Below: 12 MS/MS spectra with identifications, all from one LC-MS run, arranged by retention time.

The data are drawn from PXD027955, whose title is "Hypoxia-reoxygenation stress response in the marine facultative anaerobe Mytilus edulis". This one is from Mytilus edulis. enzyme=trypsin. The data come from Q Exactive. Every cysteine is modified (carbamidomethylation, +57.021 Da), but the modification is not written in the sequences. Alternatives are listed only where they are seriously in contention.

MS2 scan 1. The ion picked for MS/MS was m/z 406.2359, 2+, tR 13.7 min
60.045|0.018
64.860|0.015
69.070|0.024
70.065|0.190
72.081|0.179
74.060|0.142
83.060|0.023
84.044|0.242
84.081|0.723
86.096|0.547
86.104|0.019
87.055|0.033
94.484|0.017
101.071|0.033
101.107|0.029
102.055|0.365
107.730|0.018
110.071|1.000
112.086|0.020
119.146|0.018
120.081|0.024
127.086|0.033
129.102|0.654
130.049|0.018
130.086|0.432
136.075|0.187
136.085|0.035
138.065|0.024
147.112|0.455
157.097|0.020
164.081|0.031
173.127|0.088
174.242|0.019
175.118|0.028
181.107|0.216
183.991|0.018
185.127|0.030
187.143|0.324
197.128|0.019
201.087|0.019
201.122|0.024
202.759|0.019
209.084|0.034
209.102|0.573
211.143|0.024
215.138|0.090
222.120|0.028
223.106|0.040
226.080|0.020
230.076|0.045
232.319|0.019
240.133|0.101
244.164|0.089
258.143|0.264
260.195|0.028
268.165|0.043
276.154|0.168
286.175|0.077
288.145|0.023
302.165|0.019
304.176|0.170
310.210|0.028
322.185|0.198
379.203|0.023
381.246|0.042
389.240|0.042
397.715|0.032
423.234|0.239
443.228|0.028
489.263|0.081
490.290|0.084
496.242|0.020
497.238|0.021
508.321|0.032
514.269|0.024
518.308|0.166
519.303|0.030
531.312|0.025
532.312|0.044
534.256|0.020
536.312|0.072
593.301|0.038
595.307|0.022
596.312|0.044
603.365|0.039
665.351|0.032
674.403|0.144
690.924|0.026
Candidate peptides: {"HAITIEK": 0.99}
Chemical formula: C36H62N10O11
Theoretical neutral mass: 810.4600 Da
Bond coverage: 6 of 6
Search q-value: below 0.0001
Order not shown by the fragments: none
Interpreted peaks: 74.060 T immonium, 84.044 E-18 immonium, 84.081 K-17 immonium, 86.096 L/I immonium, 101.107 K immonium, 102.055 E immonium, 110.071 H immonium, 129.102 y1-18, 130.086 y1-17, 147.112 y1, 181.107 a2, 185.127 int(AI), 187.143 int(IT-28), 197.128 int(IT-18), 209.102 b2, 215.138 int(IT), 258.143 y2-18, 268.165 int(AIT-18), 276.154 y2, 286.175 int(AIT), 304.176 b3-18, 322.185 b3, 389.240 y3, 397.715 parent-17^2, 423.234 b4, 490.290 y4, 508.321 a5, 518.308 b5-18, 536.312 b5, 603.365 y5, 665.351 b6, 674.403 y6

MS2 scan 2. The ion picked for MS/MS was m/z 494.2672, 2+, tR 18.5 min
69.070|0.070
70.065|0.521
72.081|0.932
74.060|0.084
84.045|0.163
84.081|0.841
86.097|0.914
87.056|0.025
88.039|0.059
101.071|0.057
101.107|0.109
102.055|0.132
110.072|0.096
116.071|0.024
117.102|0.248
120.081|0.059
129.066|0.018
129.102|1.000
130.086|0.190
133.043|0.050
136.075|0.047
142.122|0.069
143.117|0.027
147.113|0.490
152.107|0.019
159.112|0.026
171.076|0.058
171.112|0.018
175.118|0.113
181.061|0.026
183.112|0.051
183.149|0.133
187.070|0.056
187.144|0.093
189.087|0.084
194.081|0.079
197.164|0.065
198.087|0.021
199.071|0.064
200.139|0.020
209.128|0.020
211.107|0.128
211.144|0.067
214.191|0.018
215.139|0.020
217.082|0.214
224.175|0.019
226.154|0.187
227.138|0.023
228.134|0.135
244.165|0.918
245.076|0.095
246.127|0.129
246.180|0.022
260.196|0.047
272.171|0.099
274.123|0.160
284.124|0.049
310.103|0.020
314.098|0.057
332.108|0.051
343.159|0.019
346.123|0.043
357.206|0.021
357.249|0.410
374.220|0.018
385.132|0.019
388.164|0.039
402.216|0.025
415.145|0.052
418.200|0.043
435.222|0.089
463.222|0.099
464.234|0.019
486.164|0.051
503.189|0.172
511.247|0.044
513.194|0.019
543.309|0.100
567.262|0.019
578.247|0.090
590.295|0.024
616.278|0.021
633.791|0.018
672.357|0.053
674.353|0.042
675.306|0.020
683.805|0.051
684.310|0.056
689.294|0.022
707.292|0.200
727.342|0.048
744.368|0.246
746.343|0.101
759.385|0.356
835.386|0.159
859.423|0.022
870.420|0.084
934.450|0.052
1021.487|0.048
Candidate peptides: {"KICLNDPK": 0.99}
Chemical formula: C42H74N12O13S
Theoretical neutral mass: 986.5219 Da
Bond coverage: 5 of 7
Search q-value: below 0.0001
Order not shown by the fragments: L4-D6
Interpreted peaks: 70.065 P immonium, 84.081 K-17 immonium, 86.097 L/I immonium, 87.056 N immonium, 88.039 D immonium, 101.107 a1, 129.102 y1-18, 130.086 y1-17, 133.043 C(cam) immonium, 147.113 y1, 214.191 a2, 224.175 b2-18, 226.154 y2-18, 227.138 y2-17, 244.165 y2, 343.159 int(LND), 374.220 a3, 388.164 int(CLN), 402.216 b3, 503.189 int(CLND), 727.342 b6-17, 744.368 b6, 746.343 y6, 859.423 y7

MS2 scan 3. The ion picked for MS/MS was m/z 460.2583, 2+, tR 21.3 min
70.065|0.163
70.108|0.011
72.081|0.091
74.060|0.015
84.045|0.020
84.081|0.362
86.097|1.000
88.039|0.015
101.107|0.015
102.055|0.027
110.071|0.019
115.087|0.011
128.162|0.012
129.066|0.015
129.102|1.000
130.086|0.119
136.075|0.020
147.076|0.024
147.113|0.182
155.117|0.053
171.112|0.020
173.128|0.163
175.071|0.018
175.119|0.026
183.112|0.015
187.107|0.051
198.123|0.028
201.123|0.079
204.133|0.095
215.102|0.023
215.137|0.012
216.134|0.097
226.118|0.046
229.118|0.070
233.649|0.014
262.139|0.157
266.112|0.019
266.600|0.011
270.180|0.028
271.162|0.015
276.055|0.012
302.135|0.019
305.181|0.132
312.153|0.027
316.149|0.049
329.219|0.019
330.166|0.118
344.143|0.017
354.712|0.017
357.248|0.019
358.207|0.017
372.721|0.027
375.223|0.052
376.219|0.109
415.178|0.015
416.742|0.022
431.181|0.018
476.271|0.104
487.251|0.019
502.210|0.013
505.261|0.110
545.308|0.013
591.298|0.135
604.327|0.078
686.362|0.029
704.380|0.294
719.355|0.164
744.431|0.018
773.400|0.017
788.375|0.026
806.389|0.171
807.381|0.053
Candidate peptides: {"SKLDTLDK": 0.99}
Chemical formula: C39H70N10O15
Theoretical neutral mass: 918.5022 Da
Bond coverage: 7 of 7
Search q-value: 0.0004
Order not shown by the fragments: none
Interpreted peaks: 74.060 T immonium, 84.081 K-17 immonium, 86.097 L/I immonium, 88.039 D immonium, 101.107 K immonium, 129.102 y1-18, 130.086 y1-17, 147.113 y1, 198.123 b2-18, 216.134 b2, 262.139 y2, 312.153 int(LDT-18), 329.219 b3, 330.166 int(LDT), 375.223 y3, 416.742 y7^2, 476.271 y4, 591.298 y5, 704.380 y6, 773.400 b7

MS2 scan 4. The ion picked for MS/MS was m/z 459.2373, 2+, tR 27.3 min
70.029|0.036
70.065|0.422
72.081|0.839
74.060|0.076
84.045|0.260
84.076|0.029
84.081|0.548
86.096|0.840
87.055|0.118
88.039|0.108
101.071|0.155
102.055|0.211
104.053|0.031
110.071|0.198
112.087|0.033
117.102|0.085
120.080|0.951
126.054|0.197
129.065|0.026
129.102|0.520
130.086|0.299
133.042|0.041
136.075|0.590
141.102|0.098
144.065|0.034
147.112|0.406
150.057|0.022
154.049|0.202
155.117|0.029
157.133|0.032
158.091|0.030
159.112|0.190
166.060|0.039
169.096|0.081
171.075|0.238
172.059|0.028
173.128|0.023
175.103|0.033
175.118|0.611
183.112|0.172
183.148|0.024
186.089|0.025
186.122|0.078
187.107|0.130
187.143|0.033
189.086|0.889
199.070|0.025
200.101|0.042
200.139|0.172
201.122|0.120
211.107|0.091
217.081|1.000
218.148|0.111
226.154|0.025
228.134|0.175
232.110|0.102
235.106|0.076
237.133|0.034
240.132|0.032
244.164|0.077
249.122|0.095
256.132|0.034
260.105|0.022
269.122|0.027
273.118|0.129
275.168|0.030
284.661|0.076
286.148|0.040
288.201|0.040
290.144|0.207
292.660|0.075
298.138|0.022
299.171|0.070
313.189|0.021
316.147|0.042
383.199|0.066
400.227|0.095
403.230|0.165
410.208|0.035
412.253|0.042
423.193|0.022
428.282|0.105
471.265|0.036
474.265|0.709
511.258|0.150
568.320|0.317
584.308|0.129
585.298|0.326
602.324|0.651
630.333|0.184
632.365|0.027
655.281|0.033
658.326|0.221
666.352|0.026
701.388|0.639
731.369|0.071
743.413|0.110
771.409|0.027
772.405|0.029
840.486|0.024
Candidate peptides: {"SEVQAIDR": 0.99}
Chemical formula: C37H64N12O15
Theoretical neutral mass: 916.4614 Da
Bond coverage: 6 of 7
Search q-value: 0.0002
Order not shown by the fragments: S1-E2
Interpreted peaks: 72.081 V immonium, 84.045 E-18 immonium, 86.096 L/I immonium, 88.039 D immonium, 101.071 Q immonium, 102.055 E immonium, 112.087 R-17 immonium, 158.091 y1-17, 175.118 y1, 189.086 a2, 199.070 b2-18, 200.101 int(QA), 200.139 int(VQ-28), 217.081 b2, 228.134 int(VQ), 273.118 y2-17, 290.144 y2, 292.660 y5-18^2, 298.138 b3-18, 299.171 int(VQA), 316.147 b3, 403.230 y3, 412.253 int(VQAI), 474.265 y4, 584.308 y5-18, 585.298 y5-17, 602.324 y5, 701.388 y6

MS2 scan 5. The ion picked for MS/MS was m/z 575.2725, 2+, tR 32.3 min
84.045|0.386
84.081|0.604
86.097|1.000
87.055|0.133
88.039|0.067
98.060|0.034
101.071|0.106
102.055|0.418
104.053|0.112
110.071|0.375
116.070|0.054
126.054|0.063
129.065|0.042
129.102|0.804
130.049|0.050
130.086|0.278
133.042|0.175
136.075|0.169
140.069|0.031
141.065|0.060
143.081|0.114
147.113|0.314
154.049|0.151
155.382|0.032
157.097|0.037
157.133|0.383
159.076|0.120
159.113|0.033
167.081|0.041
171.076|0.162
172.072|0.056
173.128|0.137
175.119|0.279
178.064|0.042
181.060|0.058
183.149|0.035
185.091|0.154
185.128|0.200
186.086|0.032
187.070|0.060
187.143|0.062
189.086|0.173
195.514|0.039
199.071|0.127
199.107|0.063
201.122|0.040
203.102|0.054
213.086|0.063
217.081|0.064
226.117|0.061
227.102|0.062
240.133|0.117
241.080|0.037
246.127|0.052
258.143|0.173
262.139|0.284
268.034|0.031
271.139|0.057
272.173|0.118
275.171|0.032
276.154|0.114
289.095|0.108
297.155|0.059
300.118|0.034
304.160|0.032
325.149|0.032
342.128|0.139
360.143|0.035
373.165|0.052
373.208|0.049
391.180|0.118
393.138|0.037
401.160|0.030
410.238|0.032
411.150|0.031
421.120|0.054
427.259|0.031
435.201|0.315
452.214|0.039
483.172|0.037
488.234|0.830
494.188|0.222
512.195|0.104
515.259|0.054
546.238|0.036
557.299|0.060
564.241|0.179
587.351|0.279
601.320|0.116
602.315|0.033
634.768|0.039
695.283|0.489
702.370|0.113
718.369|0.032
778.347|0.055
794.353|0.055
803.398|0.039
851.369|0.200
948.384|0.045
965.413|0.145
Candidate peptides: {"LANGVMECQK": 0.99}
Chemical formula: C46H80N14O16S2
Theoretical neutral mass: 1148.5318 Da
Bond coverage: 8 of 9
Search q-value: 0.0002
Order not shown by the fragments: L1-A2
Interpreted peaks: 84.045 E-18 immonium, 84.081 K-17 immonium, 86.097 L/I immonium, 87.055 N immonium, 101.071 Q immonium, 102.055 E immonium, 104.053 M immonium, 129.102 y1-18, 130.086 y1-17, 133.042 C(cam) immonium, 147.113 y1, 157.133 a2, 185.128 b2, 258.143 y2-17, 271.139 int(NGV), 275.171 y2, 421.120 int(MEC), 435.201 y3, 546.238 y4-18, 564.241 y4, 695.283 y5, 794.353 y6, 851.369 y7, 948.384 y8-17, 965.413 y8

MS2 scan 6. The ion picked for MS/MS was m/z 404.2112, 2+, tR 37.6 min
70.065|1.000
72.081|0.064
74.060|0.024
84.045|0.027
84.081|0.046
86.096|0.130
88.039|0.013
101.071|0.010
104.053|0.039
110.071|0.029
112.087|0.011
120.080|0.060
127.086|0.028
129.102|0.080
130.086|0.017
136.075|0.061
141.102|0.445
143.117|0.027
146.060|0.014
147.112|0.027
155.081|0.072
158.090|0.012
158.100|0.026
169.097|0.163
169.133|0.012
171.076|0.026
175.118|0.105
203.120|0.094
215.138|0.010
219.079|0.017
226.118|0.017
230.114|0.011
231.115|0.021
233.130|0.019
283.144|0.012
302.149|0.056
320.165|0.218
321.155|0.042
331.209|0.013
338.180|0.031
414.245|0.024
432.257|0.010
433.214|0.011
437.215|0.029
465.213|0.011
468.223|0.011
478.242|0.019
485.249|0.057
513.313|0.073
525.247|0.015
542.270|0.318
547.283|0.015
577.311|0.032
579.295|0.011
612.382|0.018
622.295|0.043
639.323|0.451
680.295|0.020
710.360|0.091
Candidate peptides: {"PAPGFYR": 0.90}
Chemical formula: C39H54N10O9
Theoretical neutral mass: 806.4075 Da
Bond coverage: 6 of 6
Order not shown by the fragments: none
Interpreted peaks: 70.065 P immonium, 112.087 R-17 immonium, 120.080 F immonium, 127.086 int(PG-28), 136.075 Y immonium, 141.102 a2, 155.081 int(PG), 158.090 y1-17, 169.097 b2, 175.118 y1, 226.118 int(APG), 302.149 int(PGF), 320.165 y5^2, 321.155 y2-17, 338.180 y2, 465.213 int(PGFY), 468.223 y3-17, 485.249 y3, 525.247 y4-17, 542.270 y4, 622.295 y5-17, 639.323 y5, 710.360 y6

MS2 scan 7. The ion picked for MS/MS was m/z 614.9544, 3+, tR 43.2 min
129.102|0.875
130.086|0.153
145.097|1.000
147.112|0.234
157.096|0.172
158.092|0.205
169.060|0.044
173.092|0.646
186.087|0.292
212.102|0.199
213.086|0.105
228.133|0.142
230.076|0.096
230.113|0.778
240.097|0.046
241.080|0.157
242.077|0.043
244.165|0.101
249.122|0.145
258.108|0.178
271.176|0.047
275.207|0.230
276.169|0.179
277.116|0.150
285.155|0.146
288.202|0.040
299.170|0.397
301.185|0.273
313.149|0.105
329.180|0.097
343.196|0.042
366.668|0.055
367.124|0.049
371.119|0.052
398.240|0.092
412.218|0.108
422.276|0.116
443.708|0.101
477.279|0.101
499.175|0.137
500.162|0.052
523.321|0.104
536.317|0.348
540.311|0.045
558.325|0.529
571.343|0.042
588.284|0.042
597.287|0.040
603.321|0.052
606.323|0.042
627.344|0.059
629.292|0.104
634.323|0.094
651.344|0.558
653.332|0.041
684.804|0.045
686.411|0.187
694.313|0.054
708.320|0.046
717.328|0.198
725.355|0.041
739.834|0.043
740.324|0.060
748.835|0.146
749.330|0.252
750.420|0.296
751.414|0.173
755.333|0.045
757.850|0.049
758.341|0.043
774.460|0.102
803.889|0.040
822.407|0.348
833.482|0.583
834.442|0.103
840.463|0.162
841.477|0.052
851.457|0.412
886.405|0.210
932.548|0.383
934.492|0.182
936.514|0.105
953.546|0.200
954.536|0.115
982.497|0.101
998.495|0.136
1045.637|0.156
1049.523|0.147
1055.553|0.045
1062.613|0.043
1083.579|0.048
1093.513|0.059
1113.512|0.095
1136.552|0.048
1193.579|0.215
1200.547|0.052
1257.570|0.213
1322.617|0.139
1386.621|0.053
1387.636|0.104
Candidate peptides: {"TAGVQEGSDM(ox)TVDNFKK": 0.99}
Chemical formula: C76H123N21O30S
Theoretical neutral mass: 1841.8465 Da
Bond coverage: 15 of 16
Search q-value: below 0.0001
Order not shown by the fragments: T1-A2
Interpreted peaks: 129.102 y1-18, 130.086 y1-17, 145.097 a2, 147.112 y1, 173.092 b2, 212.102 b3-18, 228.133 int(AGV), 230.113 b3, 275.207 y2, 285.155 int(GVQ), 301.185 a4, 329.180 b4, 422.276 y3, 536.317 y4, 629.292 y11^2, 634.323 y5-17, 651.344 y5, 684.804 y12-18^2, 748.835 y13-18^2, 749.330 y13-17^2, 750.420 y6, 757.850 y13^2, 834.442 y7-17, 851.457 y7, 934.492 y8-64, 998.495 y8, 1049.523 y9-64, 1113.512 y9, 1136.552 y10-64, 1193.579 y11-64, 1200.547 y10, 1257.570 y11, 1322.617 y12-64, 1386.621 y12

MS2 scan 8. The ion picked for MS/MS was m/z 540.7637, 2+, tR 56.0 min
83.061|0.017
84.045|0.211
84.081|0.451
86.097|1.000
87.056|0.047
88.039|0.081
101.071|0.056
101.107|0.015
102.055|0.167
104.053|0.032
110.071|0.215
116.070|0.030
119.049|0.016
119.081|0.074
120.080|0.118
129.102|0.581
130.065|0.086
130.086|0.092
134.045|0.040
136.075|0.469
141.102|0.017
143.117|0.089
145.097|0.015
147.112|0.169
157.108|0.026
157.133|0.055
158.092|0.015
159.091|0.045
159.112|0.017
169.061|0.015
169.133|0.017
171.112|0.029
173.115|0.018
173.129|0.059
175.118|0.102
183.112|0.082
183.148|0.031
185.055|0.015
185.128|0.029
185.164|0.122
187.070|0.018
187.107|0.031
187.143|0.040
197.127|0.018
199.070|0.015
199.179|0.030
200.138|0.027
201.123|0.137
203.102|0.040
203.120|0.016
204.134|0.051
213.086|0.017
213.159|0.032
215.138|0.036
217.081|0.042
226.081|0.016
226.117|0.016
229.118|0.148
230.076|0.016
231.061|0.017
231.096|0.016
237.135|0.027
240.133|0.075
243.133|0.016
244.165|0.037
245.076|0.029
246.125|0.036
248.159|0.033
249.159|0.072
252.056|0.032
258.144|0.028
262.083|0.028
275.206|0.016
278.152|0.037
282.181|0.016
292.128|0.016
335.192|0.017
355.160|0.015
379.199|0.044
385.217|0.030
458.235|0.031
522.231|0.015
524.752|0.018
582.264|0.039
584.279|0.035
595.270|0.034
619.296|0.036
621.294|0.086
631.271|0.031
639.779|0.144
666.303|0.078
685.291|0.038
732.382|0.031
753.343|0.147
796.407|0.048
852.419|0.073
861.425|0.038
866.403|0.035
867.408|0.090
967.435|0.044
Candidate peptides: {"LDVSATDTMK": 0.99}
Chemical formula: C44H77N11O18S
Theoretical neutral mass: 1079.5169 Da
Bond coverage: 8 of 9
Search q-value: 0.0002
Order not shown by the fragments: T6-D7
Interpreted peaks: 84.081 K-17 immonium, 86.097 L/I immonium, 88.039 D immonium, 101.107 K immonium, 104.053 M immonium, 129.102 y1-18, 130.086 y1-17, 147.112 y1, 201.123 a2, 229.118 b2, 240.133 int(VSA-18), 258.144 int(VSA), 278.152 y2, 379.199 y3, 595.270 y5, 666.303 y6, 753.343 y7, 852.419 y8, 967.435 y9

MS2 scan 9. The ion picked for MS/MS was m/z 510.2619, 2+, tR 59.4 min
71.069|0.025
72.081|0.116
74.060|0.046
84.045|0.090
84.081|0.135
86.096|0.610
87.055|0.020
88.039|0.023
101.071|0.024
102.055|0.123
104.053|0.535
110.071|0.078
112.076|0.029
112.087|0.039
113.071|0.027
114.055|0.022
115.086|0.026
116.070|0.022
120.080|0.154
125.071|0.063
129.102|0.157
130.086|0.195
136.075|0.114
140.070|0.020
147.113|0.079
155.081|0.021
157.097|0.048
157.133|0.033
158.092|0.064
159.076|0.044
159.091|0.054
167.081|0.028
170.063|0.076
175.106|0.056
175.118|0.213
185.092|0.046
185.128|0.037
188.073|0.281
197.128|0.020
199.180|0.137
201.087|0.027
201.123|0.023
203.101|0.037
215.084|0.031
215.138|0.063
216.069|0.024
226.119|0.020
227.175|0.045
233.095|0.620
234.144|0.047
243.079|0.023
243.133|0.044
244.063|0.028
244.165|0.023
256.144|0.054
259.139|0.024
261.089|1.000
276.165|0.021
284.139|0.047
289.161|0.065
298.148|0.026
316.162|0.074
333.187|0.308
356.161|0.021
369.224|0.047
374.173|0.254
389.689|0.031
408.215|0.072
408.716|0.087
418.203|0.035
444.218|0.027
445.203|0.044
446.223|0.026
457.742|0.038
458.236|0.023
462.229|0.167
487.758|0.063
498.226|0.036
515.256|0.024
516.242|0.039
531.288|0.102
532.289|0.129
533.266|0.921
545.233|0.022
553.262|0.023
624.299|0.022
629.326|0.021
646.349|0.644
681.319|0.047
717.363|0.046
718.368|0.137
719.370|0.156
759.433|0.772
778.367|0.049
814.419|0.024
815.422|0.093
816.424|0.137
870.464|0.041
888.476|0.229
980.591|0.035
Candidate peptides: {"MELIAEGTR": 0.99}
Chemical formula: C42H74N12O15S
Theoretical neutral mass: 1018.5117 Da
Bond coverage: 8 of 8
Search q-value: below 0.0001
Order not shown by the fragments: none
Interpreted peaks: 74.060 T immonium, 84.045 E-18 immonium, 86.096 L/I immonium, 102.055 E immonium, 104.053 M immonium, 112.087 R-17 immonium, 157.133 int(IA-28), 158.092 y1-17, 159.076 int(GT), 175.118 y1, 185.128 int(IA), 199.180 int(LI-28), 201.087 int(AE), 215.138 int(EL-28), 227.175 int(LI), 233.095 a2, 243.079 b2-18, 243.133 int(EL), 259.139 y2-17, 261.089 b2, 276.165 y2, 316.162 y3-17, 333.187 y3, 356.161 b3-18, 374.173 b3, 444.218 y4-18, 445.203 y4-17, 462.229 y4, 515.256 y5-18, 516.242 y5-17, 533.266 y5, 629.326 y6-17, 646.349 y6, 759.433 y7, 870.464 y8-18, 888.476 y8
Apparently also in the isolation window: TTPWLENR/2 at m/z 508.76, with 203.101 b2, 289.161 y2, 418.203 y3, 531.288 y4, 717.363 y5, 814.419 y6

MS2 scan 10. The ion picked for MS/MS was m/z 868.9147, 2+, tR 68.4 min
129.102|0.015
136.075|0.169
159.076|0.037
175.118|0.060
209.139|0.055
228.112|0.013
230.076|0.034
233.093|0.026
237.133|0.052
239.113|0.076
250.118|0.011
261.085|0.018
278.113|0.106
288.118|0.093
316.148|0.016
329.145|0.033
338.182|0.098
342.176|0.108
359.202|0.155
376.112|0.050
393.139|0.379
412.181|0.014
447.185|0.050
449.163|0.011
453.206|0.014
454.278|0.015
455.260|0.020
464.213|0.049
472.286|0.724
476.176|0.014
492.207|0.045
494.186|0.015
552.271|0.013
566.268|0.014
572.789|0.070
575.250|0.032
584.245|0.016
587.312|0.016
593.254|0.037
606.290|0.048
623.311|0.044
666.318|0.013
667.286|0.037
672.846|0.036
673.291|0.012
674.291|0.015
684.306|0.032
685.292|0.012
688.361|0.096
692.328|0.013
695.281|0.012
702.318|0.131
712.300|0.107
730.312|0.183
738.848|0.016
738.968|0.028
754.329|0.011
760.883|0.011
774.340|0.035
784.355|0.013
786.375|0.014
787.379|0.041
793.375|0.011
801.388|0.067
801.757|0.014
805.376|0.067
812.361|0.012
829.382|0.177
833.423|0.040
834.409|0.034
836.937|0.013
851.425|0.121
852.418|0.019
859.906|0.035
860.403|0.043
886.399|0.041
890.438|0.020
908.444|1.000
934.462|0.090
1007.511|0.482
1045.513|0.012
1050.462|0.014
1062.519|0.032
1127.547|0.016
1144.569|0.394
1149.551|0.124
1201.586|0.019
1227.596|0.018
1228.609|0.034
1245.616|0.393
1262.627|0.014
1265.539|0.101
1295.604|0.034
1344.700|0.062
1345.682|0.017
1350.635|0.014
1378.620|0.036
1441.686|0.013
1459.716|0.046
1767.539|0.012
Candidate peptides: {"YNDVTHVGYTDLPSR": 0.99}
Chemical formula: C76H113N21O26
Theoretical neutral mass: 1735.8166 Da
Bond coverage: 13 of 14
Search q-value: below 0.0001
Order not shown by the fragments: P13-S14
Interpreted peaks: 136.075 Y immonium, 175.118 y1, 209.139 int(HV-28), 230.076 int(ND), 237.133 int(HV), 239.113 int(TH), 250.118 a2, 261.085 b2-17, 278.113 b2, 316.148 int(DVT), 329.145 int(NDV), 338.182 int(VTH), 342.176 y3-17, 359.202 y3, 376.112 b3-17, 393.139 b3, 453.206 int(DVTH), 454.278 y4-18, 455.260 y4-17, 464.213 a4, 472.286 y4, 492.207 b4, 572.789 y10^2, 575.250 b5-18, 587.312 y5, 593.254 b5, 623.311 y11^2, 672.846 y12^2, 688.361 y6, 702.318 a6, 712.300 b6-18, 730.312 b6, 787.379 y14^2, 801.388 a7, 812.361 b7-17, 829.382 b7, 851.425 y7, 859.906 parent-18^2, 860.403 parent-17^2, 886.399 b8, 890.438 y8-18, 908.444 y8, 1007.511 y9, 1127.547 y10-17, 1144.569 y10, 1245.616 y11, 1265.539 b11, 1350.635 a12, 1378.620 b12, 1459.716 y13

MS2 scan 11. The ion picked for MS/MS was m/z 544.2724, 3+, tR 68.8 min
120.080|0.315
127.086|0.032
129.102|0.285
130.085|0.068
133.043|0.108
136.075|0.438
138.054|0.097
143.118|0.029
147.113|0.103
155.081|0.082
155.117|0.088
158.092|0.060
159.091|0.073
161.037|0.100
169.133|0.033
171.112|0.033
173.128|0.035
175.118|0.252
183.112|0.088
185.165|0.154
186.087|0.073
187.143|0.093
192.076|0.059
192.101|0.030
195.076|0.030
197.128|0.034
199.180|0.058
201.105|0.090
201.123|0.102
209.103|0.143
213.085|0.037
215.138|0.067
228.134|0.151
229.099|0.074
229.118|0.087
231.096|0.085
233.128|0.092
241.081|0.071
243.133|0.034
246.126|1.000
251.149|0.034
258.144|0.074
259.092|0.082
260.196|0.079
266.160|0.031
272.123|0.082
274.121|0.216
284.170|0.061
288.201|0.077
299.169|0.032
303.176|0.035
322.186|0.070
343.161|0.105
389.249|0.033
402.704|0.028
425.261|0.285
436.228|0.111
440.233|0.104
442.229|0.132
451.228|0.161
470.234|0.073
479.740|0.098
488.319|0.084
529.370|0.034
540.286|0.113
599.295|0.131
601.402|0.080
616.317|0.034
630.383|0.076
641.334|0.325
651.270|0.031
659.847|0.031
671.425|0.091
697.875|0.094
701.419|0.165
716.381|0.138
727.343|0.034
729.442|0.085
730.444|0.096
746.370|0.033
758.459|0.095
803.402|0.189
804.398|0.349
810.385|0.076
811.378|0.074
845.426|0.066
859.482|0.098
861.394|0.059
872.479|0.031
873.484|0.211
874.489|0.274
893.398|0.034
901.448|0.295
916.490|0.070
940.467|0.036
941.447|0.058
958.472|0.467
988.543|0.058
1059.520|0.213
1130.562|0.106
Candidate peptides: {"CIINATGPYTDHIR": 0.99}
Chemical formula: C70H111N21O22S
Theoretical neutral mass: 1629.7933 Da
Bond coverage: 11 of 13
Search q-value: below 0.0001
Order not shown by the fragments: C1-I2, I3-N4
Interpreted peaks: 127.086 int(GP-28), 133.043 a1, 136.075 Y immonium, 155.081 int(GP), 158.092 y1-17, 175.118 y1, 186.087 int(NA), 228.134 int(IN), 246.126 a2, 251.149 int(HI), 274.121 b2, 288.201 y2, 299.169 int(INA), 402.704 y6^2, 425.261 y3, 442.229 y7-18^2, 451.228 y7^2, 479.740 y8^2, 540.286 y4, 641.334 y5, 727.343 int(PYTDHI), 804.398 y6, 810.385 b8-17, 901.448 y7, 940.467 y8-18, 941.447 y8-17, 958.472 y8, 1059.520 y9, 1130.562 y10

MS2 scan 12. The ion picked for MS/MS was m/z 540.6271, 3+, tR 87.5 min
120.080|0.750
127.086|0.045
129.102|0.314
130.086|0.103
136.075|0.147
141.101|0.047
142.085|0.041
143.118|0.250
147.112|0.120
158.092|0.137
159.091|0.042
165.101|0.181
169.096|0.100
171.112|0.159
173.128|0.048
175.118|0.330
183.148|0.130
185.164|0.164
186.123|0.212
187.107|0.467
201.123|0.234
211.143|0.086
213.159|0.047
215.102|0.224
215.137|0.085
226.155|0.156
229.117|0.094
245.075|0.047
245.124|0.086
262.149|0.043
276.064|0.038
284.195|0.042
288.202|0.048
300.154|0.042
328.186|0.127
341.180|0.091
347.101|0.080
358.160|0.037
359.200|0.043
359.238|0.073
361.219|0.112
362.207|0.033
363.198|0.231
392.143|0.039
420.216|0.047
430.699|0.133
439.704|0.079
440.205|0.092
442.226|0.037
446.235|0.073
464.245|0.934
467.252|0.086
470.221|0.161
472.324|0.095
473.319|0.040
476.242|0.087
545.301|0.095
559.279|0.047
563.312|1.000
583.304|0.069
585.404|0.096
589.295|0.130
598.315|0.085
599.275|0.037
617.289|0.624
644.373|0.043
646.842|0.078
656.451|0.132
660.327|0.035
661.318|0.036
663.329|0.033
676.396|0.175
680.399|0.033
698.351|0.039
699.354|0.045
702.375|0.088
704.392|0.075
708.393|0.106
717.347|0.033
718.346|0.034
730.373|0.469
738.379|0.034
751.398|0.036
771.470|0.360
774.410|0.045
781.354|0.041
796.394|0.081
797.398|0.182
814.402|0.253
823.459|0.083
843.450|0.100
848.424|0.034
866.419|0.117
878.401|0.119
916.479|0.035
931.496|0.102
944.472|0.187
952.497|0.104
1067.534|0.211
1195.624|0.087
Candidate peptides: {"DVLPKDEFIVTTSR": 0.99}
Chemical formula: C72H118N18O24
Theoretical neutral mass: 1618.8566 Da
Bond coverage: 12 of 13
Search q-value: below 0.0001
Order not shown by the fragments: D1-V2
Interpreted peaks: 120.080 F immonium, 158.092 y1-17, 173.128 int(VT-28), 175.118 y1, 183.148 int(LP-28), 185.164 int(VL-28), 187.107 a2, 201.123 int(VT), 211.143 int(LP), 213.159 int(VL), 215.102 b2, 226.155 int(PK), 245.075 int(DE), 245.124 y2-17, 262.149 y2, 328.186 b3, 341.180 int(PKD), 363.198 y3, 392.143 int(DEF), 446.235 y4-18, 464.245 y4, 470.221 int(PKDE), 545.301 y5-18, 563.312 y5, 598.315 y10^2, 617.289 int(PKDEF), 646.842 y11^2, 676.396 y6, 730.373 int(PKDEFI), 797.398 b7, 823.459 y7, 916.479 a8, 944.472 b8, 952.497 y8, 1067.534 y9, 1195.624 y10